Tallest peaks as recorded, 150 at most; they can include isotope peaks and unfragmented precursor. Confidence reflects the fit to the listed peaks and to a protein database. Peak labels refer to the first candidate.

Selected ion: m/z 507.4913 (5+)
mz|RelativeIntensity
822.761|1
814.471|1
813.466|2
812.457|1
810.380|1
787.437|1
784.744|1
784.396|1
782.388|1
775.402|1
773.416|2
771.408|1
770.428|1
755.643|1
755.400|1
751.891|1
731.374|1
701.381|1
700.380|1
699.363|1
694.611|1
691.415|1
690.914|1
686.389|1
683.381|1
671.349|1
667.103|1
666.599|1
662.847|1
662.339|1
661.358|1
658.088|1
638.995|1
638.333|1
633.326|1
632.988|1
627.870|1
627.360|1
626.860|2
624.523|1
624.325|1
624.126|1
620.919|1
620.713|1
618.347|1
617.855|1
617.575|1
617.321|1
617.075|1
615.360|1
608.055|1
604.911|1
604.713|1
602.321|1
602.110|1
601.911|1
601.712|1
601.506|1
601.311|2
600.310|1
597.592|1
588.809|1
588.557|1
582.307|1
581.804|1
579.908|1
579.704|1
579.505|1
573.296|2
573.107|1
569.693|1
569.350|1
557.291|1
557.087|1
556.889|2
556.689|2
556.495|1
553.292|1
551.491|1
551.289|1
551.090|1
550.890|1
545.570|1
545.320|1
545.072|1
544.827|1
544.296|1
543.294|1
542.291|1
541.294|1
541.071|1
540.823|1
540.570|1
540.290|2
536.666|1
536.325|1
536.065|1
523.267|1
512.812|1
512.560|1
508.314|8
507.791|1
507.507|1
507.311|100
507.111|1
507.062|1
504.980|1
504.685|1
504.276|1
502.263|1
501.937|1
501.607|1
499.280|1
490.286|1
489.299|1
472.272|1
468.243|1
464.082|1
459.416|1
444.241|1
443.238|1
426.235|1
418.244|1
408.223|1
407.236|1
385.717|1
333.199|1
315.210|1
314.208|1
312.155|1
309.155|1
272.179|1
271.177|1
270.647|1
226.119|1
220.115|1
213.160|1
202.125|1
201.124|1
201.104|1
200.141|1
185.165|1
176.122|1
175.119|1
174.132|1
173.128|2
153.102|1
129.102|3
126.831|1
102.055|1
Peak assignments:
408.22	y3
536.33	y4
770.43	y6
385.72	y6(2+)
333.20	y8(3+)
626.86	y11(2+)
418.24	y11(3+)
690.91	y12(2+)
569.35	y15(3+)
129.10	y1-H2O
540.82	y9-H2O(2+)
617.86	y11-H2O(2+)
618.35	y11-NH3(2+)
810.38	b7-H2O
102.06	a1
627.36	y11(2+) M+1
691.42	y12(2+) M+1
Putative peptide: EDIERGQVIIKPGTVKPHKNFK - 90%
Precursor mass error: +1.0 ppm
Share of listed intensity explained: 6%
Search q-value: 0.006
Protein match: Elongation factor Tu (tuf, B2UQY9)
Protein positions: 285-306
Protein's organism: Akkermansia muciniphila
Residues the ladder does not order: E1-Q7, V8-I10, P12-T14, V15-K16, P17-H18, N20-K22

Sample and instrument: Sampled organism(s): Akkermansia muciniphila ATCC BAA-835. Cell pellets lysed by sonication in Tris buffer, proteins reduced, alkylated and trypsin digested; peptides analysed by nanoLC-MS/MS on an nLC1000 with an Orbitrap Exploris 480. Sample conditions: strain: MucT (ATCC BAA-835); material: cells; medium: basal medium; treatment: vehicle control; time: 21 h. Enzymatic digestion was performed using trypsin. Instrument: Orbitrap Exploris 480; fragmentation: HCD.